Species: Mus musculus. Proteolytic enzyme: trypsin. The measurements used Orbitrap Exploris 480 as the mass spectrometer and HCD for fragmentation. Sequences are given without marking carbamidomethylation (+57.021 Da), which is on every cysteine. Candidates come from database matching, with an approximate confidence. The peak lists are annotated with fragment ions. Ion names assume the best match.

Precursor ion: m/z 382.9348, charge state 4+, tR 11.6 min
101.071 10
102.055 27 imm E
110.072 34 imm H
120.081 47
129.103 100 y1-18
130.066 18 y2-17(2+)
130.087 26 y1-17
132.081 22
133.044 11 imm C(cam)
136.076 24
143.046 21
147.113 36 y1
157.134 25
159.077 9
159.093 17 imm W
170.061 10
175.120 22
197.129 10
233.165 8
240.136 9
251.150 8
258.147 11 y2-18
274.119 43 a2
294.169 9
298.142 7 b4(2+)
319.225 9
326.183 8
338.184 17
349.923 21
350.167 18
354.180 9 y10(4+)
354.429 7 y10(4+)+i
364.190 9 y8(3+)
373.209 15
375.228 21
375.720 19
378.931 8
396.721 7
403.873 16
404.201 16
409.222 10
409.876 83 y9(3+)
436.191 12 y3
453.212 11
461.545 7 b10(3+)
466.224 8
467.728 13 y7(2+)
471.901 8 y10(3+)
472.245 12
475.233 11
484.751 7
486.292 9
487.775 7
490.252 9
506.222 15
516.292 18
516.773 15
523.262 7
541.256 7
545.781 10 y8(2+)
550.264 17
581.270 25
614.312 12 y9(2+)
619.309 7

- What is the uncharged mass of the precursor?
  Subtract 1.00728 from the m/z and multiply the result by 4: 1527.710 Da.

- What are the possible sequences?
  {"DWHRPCLKCEK": "99%"}